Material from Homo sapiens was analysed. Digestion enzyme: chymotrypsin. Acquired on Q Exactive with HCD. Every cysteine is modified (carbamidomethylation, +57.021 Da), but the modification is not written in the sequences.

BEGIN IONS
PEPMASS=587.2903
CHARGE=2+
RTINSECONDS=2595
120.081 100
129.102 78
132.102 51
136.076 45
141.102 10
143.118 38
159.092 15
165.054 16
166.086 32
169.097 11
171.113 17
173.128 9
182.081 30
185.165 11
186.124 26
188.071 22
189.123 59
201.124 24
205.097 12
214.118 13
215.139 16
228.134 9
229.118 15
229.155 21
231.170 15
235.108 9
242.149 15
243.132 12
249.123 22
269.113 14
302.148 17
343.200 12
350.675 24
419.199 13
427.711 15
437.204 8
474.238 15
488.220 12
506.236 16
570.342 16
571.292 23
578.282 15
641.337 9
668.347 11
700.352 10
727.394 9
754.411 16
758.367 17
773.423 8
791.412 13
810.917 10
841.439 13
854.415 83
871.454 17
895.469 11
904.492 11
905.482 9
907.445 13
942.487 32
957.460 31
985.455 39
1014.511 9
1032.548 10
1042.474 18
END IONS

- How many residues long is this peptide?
  11 amino acid residues.

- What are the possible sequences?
  DFRSPPPGMGL
Probability correct: 0.99
Next best: none close

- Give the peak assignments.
  120.081 -> imm F; 132.102 -> y1; 171.113 -> y2-H2O; 189.123 -> y2; 235.108 -> a2; 302.148 -> b5^2+; 350.675 -> b6^2+; 419.199 -> b3; 427.711 -> b8^2+; 474.238 -> y5; 488.220 -> b4-H2O; 506.236 -> b4; 571.292 -> y6; 578.282 -> prec-H2O^2+; 668.347 -> y7; 854.415 -> b8; 957.460 -> a9; 985.455 -> b9; 1042.474 -> b10